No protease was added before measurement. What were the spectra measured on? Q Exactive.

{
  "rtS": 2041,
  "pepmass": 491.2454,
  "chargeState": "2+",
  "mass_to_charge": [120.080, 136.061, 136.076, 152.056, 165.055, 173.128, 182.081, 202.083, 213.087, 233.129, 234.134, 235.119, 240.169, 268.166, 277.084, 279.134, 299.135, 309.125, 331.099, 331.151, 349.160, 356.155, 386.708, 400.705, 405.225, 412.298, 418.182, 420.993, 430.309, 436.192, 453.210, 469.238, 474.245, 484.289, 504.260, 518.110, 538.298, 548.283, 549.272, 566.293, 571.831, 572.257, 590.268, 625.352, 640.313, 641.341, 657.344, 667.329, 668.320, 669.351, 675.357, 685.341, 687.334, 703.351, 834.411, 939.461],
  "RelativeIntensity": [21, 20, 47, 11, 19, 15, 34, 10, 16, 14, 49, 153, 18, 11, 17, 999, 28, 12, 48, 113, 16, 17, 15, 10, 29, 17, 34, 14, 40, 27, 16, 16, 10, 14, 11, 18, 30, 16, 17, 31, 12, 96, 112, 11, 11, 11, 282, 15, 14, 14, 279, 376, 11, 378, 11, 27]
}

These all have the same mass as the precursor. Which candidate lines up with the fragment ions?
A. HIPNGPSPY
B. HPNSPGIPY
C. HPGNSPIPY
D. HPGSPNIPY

Answer B: HPNSPGIPY. Count the b and y ions that match: 4 for A, 8 for B, 6 for C and 6 for D.

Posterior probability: 99%
Fragment annotation:
| m/z | ion |
|---|---|
| 136.076 | Imm-Y |
| 182.081 | y1 |
| 202.083 | int(NS) |
| 235.119 | b2 |
| 268.166 | int(PGI) |
| 279.134 | y2 |
| 299.135 | int(PNS) |
| 331.151 | b3-18 |
| 349.160 | b3 |
| 356.155 | int(NSPG) |
| 400.705 | b8^2 |
| 418.182 | b4-18 |
| 436.192 | b4 |
| 453.210 | int(PNSPG) |
| 566.293 | int(PNSPGI) |
| 572.257 | b6-18 |
| 590.268 | b6 |
| 675.357 | a7 |
| 685.341 | b7-18 |
| 703.351 | b7 |